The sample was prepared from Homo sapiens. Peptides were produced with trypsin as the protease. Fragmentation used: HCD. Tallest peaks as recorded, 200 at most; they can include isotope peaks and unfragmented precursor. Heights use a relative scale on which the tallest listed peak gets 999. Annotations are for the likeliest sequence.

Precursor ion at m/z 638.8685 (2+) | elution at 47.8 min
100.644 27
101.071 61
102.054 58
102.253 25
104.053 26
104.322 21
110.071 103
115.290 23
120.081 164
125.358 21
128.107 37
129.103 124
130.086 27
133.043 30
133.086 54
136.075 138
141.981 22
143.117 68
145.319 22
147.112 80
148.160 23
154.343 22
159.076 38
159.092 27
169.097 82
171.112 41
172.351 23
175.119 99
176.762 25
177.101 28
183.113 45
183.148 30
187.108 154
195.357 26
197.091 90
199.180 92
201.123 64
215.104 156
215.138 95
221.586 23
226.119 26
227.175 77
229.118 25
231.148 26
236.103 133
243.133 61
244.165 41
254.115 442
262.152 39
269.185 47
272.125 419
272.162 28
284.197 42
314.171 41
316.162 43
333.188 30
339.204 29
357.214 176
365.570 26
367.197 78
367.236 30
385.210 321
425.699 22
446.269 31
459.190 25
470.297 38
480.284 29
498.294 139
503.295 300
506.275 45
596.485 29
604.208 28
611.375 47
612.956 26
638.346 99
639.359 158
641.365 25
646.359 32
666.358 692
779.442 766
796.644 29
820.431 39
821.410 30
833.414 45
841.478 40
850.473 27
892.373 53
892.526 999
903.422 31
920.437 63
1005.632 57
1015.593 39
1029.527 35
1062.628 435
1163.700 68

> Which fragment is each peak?
immonium Y (136.075), internal-GI-CO (143.117), internal-TG (159.076), internal-GI (171.112), y1+ (175.119), a2+ (187.108), b2-H2O+ (197.091), internal-IL-CO (199.180), b2+ (215.104), internal-IL (227.175), b3-H2O+ (254.115), y2+ (262.152), b3+ (272.125), internal-TGI (272.162), internal-GIL (284.197), y3-NH3+ (316.162), y3+ (333.188), a4+ (357.214), b4-H2O+ (367.197), b4+ (385.210), y4+ (446.269), a5+ (470.297), b5-H2O+ (480.284), b5+ (498.294), y5+ (503.295), b6+ (611.375), y6+ (666.358), y7+ (779.442), y8+ (892.526), b10+ (1015.593), y10+ (1062.628)

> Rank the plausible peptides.
[+42.0106]-ATGILLYGLASR 0.99

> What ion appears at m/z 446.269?
The peak at m/z 446.269 is y4+: the last 4 residues (LASR), charge 1+.

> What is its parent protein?
Glutamine--tRNA ligase (QARS1, P47897), residues 51 to 62.